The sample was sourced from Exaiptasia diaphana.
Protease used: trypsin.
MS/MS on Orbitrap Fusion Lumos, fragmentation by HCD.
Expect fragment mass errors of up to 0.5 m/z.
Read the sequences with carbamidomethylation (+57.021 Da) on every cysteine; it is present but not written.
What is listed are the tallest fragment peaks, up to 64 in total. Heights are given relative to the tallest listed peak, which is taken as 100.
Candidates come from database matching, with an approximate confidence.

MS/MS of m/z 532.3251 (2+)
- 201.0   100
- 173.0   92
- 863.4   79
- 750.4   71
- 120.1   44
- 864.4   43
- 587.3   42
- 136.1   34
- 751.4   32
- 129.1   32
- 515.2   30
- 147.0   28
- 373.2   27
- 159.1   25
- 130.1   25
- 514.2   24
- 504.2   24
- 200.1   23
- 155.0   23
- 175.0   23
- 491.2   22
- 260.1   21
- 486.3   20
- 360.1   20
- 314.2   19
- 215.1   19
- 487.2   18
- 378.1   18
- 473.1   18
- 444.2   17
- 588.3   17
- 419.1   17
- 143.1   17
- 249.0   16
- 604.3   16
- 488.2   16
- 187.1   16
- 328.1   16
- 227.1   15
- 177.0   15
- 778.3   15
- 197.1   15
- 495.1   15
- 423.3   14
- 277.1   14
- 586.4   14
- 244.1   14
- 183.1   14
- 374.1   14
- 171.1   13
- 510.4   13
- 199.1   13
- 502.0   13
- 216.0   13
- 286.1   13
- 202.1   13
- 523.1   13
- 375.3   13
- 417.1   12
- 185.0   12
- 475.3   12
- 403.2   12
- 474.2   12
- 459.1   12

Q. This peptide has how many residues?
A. 9 residues long.

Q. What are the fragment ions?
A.
129.1	y1-H2O
136.1	imm. Y
147.0	y1
173.0	a2
201.0	b2
260.1	y2
286.1	a3
314.2	b3
373.2	y3
459.1	b4-H2O
486.3	y4
587.3	y5
588.3	y5+i
750.4	y6
751.4	y6+i
863.4	y7
864.4	y7+i

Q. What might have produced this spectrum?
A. AELYTILLK, probability 0.99

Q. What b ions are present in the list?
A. b2 and b3.

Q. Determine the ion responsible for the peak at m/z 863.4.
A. Peak at m/z 863.4, assigned y7: the last 7 residues (LYTILLK), charge 1+.